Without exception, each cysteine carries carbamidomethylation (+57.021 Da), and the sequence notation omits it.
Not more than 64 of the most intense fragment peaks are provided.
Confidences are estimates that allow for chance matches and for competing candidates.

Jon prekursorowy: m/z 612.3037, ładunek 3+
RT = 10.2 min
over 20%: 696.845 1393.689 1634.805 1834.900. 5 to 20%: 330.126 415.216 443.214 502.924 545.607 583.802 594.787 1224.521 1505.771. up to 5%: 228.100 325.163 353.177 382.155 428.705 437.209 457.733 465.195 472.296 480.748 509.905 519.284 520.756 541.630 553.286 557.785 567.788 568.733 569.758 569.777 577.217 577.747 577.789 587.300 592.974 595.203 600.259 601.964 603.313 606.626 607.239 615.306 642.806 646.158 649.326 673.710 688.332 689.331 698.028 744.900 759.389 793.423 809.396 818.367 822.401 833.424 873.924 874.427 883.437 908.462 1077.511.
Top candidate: AEEIPEEEKNLGPHSR (probable, 90%)
Molecular formula: C77H123N23O29
Monoisotopic mass: 1833.8857 Da
Explained intensity: 52%
Precursor neutral mass: 1833.889 Da
Peak annotations: {"553.286": "y5+", "519.284": "y9++", "583.802": "y10++", "696.845": "y12++", "1505.771": "y13+", "1634.805": "y14+", "545.607": "y14+++", "330.126": "b3+", "443.214": "b4+", "688.332": "y12-NH3++", "809.396": "y14-NH3++", "873.924": "y15-NH3++", "415.216": "a4+", "606.626": "parent-NH3+++", "1834.900": "parent+", "874.427": "y15-NH3++ M+1"}

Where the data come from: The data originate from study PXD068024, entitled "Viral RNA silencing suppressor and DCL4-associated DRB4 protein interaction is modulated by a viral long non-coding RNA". The sample was taken from Nicotiana benthamiana. Sample details: material: leaf; treatment: TurboID-EYFP-p14 (bait); extract: streptavidin enrichment of biotinylated proteins; dose: 200 µM biotin; time: 40 h post-infiltration plus 6 h biotin; method: timsTOF Pro 2, DDA. Protease: trypsin.